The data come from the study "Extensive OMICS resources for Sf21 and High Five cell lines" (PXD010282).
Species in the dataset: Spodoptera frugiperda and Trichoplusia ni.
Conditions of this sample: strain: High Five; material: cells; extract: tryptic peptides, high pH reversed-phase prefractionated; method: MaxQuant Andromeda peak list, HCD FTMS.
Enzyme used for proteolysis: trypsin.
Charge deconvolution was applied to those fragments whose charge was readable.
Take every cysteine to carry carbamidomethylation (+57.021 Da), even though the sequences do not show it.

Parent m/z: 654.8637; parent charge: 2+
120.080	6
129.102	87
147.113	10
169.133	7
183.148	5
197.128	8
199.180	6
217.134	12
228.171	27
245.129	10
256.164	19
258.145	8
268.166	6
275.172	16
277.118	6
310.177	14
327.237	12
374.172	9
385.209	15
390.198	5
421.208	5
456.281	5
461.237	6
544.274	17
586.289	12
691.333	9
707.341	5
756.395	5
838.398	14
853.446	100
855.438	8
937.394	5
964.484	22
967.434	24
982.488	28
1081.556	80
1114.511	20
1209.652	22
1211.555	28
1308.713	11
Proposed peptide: VKVEPGLFEYK
Probability correct: 0.99
Calculated monoisotopic mass: 1307.7125 Da
Matched intensity: 68%
Bonds covered: 8 of 10
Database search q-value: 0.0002
From protein: Ecdysteroid-phosphate phosphatase (LOC113498900, A0A7E5W3N1)
Position in protein: 552-562
Residues whose order the peaks leave open: G6-L7, F8-E9
Fragment matches: 120.080 Imm-F; 129.102 y1-H2O; 147.113 y1; 228.171 b2; 268.166 b5-H2O^2; 277.118 internal-FE; 310.177 y2; 327.237 b3; 421.208 y3-H2O; 456.281 b4; 544.274 internal-PGLFE; 586.289 y4; 707.341 internal-PGLFEY; 756.395 y6; 853.446 y7; 964.484 y8-H2O; 982.488 y8; 1081.556 y9; 1209.652 y10; 1308.713 prec